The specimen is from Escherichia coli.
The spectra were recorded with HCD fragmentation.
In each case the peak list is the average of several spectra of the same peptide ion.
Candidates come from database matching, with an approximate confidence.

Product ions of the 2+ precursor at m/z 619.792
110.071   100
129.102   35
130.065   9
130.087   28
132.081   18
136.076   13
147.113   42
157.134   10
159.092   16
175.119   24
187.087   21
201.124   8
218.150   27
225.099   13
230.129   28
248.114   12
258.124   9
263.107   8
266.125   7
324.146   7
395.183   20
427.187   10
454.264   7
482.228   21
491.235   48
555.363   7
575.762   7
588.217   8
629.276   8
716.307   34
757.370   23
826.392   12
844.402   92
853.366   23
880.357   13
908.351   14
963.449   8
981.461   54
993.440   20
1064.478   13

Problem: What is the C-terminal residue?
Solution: Lysine (K).

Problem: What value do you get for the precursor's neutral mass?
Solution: The neutral mass is 1237.569 Da, from (m/z − 1.00728) × 2.

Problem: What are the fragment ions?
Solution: immonium H 110.071, y1-H2O 129.102, y1-NH3 130.087, y1 147.113, immonium W 159.092, y2-NH3 201.124, y2 218.150, int(HS) 225.099, a2 230.129, b2 258.124, int(WH) 324.146, b3 395.183, y9++ 491.235, y10-NH3++ 575.762, y7 757.370, y8-H2O 826.392, y8 844.402, a8 880.357, b8 908.351, y9-H2O 963.449, y9 981.461

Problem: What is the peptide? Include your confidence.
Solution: AWHSSSETIAK with a sodium ion in place of a proton (+21.982 Da); the site is not settled, 0.99